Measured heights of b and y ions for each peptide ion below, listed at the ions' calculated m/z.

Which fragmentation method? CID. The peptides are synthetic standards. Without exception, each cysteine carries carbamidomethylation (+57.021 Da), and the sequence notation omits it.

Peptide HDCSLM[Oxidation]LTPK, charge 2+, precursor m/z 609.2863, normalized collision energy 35
Ion at 244.166, int. 588 y2
Ion at 253.093, int. 470 b2
Ion at 307.124, int. 59 b5++
Ion at 345.213, int. 176 y3
Ion at 487.707, int. 118 b8++
Ion at 718.417, int. 59 y6
Ion at 760.275, int. 176 b6
Ion at 805.449, int. 235 y7
Ion at 873.359, int. 235 b7
Ion at 965.479, int. 881 y8
Ion at 974.407, int. 999 b8
Ion at 1080.506, int. 646 y9

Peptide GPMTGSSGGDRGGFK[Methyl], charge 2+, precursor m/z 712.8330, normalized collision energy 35
Ion at 286.122, int. 30 b3
Ion at 308.197, int. 30 y2
Ion at 365.218, int. 30 y3
Ion at 387.170, int. 70 b4
Ion at 404.209, int. 20 y8++
Ion at 422.240, int. 100 y4
Ion at 444.191, int. 40 b5
Ion at 447.725, int. 30 y9++
Ion at 491.241, int. 40 y10++
Ion at 502.217, int. 10 b11++
Ion at 519.752, int. 120 y11++
Ion at 530.727, int. 10 b12++
Ion at 531.223, int. 20 b6
Ion at 570.276, int. 569 y12++
Ion at 578.341, int. 999 y5
Ion at 618.255, int. 50 b7
Ion at 632.772, int. 30 b14++
Ion at 635.796, int. 240 y13++
Ion at 675.277, int. 90 b8
Ion at 684.322, int. 220 y14++
Ion at 693.368, int. 50 y6
Ion at 732.298, int. 20 b9
Ion at 750.389, int. 80 y7
Ion at 807.411, int. 230 y8
Ion at 847.325, int. 500 b10
Ion at 894.443, int. 280 y9
Ion at 981.475, int. 220 y10
Ion at 1003.426, int. 120 b11
Ion at 1038.496, int. 480 y11
Ion at 1060.448, int. 20 b12
Ion at 1117.469, int. 80 b13
Ion at 1139.544, int. 400 y12
Ion at 1264.537, int. 250 b14
Ion at 1270.584, int. 100 y13

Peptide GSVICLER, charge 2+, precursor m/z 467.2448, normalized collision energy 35
Ion at 145.061, int. 10 b2
Ion at 175.119, int. 80 y1
Ion at 244.129, int. 220 b3
Ion at 304.162, int. 190 y2
Ion at 345.684, int. 210 y5++
Ion at 357.213, int. 350 b4
Ion at 395.218, int. 599 y6++
Ion at 417.246, int. 180 y3
Ion at 438.734, int. 20 y7++
Ion at 517.244, int. 110 b5
Ion at 577.276, int. 999 y4
Ion at 630.328, int. 110 b6
Ion at 690.360, int. 909 y5
Ion at 759.371, int. 90 b7
Ion at 789.429, int. 100 y6

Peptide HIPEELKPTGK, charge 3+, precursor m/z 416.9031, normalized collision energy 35
Ion at 147.113, int. 34 y1
Ion at 251.150, int. 762 b2
Ion at 265.668, int. 34 y5++
Ion at 322.211, int. 356 y6++
Ion at 360.190, int. 17 b6++
Ion at 386.732, int. 85 y7++
Ion at 402.235, int. 220 y4
Ion at 472.764, int. 34 b8++
Ion at 477.246, int. 169 b4
Ion at 499.779, int. 999 y9++
Ion at 530.330, int. 68 y5
Ion at 551.798, int. 271 b10++
Ion at 556.322, int. 186 y10++
Ion at 606.288, int. 423 b5
Ion at 643.414, int. 34 y6
Ion at 719.372, int. 254 b6
Ion at 772.456, int. 34 y7
Ion at 847.467, int. 17 b7